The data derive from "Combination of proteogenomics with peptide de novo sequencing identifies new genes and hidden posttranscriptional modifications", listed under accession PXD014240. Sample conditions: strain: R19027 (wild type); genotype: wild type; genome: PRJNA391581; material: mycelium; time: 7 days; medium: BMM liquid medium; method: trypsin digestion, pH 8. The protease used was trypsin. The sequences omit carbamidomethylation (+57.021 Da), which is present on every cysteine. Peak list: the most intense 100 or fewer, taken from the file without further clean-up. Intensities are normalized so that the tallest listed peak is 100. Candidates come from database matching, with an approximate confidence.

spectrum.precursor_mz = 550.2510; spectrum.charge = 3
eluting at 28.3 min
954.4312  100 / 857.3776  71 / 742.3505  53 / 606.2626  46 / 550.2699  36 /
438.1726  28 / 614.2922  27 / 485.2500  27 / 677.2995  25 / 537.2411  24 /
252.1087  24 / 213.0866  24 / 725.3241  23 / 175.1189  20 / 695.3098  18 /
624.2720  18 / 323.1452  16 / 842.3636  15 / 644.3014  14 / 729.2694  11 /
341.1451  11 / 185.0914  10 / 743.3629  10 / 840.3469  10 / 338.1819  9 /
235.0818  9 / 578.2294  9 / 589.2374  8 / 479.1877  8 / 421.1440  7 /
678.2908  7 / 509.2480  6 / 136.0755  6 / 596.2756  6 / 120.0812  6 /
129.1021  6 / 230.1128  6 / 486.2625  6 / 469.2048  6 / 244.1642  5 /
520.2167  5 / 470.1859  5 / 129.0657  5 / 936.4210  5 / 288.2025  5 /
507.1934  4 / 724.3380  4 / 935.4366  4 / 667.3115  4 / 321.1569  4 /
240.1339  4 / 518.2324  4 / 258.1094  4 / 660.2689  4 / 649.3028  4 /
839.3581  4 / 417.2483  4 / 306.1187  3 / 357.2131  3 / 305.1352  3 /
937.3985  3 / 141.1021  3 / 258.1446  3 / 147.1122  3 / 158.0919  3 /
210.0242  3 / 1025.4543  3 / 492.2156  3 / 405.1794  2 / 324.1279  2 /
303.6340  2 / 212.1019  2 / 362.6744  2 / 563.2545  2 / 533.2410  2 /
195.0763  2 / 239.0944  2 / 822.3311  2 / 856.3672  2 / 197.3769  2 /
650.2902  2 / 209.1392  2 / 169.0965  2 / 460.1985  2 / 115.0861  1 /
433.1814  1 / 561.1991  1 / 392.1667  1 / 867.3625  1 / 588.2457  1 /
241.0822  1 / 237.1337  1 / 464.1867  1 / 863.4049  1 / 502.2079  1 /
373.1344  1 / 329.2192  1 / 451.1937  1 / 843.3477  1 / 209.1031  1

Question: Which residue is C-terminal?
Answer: R, arginine.

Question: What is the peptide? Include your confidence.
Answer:
1. NHADVSAPDQEFYR [99%]

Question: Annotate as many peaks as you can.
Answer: 175.1189 y1 +R | 338.1819 y2 +Y | 485.2500 y3 +F | 614.2922 y4 +E | 742.3505 y5 +Q | 857.3776 y6 +D | 954.4312 y7 +P | 252.1087 b2 +NH | 323.1452 b3 +A | 438.1726 b4 +D | 537.2411 b5 +V | 624.2720 b6 +S | 695.3098 b7 +A | 518.2324 b10^2+ +PDQ | 158.0919 y1-NH3 | 321.1569 y2-NH3 | 596.2756 y4-H2O | 724.3380 y5-H2O | 725.3241 y5-NH3 | 362.6744 y5-H2O^2+ | 840.3469 y6-NH3 | 936.4210 y7-H2O | 937.3985 y7-NH3 | 469.2048 y7-NH3^2+ | 235.0818 b2-NH3 | 305.1352 b3-H2O | 306.1187 b3-NH3 | 421.1440 b4-NH3 | 520.2167 b5-NH3 | 606.2626 b6-H2O | 303.6340 b6-H2O^2+ | 677.2995 b7-H2O | 509.2480 a5 | 667.3115 a7 | 141.1021 internal-AP-CO | 169.0965 internal-AP | 185.0914 internal-PD-CO | 209.1031 internal-HA | 213.0866 internal-PD | 230.1128 internal-QE-CO | 240.1339 internal-VSA-H2O | 258.1094 internal-QE | 258.1446 internal-VSA | 324.1279 internal-HAD | 341.1451 internal-PDQ | 373.1344 internal-DQE | 405.1794 internal-QEF | 470.1859 internal-PDQE | 120.0812 Imm-F | 136.0755 Imm-Y

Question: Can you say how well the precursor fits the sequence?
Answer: Using the theoretical m/z of 550.2499, one obtains an error of +2.1 ppm.

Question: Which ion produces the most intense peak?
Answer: mz=954.4312; ion=y7; description=the last 7 residues (PDQEFYR), charge 1+